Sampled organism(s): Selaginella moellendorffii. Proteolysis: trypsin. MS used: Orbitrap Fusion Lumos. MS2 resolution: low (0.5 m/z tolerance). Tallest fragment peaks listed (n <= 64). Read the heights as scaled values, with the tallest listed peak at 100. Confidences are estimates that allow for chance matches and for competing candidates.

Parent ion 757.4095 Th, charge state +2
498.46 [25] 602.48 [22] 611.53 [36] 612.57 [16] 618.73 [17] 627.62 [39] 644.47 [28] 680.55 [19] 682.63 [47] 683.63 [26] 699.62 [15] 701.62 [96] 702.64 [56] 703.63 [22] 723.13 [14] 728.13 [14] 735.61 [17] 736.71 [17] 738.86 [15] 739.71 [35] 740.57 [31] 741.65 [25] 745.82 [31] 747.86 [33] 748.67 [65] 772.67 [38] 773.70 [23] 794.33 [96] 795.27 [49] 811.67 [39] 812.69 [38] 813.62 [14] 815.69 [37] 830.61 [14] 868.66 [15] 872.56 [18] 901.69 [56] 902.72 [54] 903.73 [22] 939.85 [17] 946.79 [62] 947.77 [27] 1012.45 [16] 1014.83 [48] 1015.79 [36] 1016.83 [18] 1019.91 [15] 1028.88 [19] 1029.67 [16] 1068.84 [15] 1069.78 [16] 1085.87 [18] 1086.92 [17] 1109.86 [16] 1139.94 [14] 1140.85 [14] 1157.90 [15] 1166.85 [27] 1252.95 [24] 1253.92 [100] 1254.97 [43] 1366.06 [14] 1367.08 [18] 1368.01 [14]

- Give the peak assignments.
  701.62 = y7, 815.69 = y8, 946.79 = y9, 1109.86 = y10, 1166.85 = y11, 1253.92 = y12, 627.62 = y12^2, 1367.08 = y13, 699.62 = b6, 748.67 = parent-H2O^2, 702.64 = y7+i, 947.77 = y9+i, 1254.97 = y12+i

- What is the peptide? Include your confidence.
  FLSGYMNSLVAALK (confidence 99%)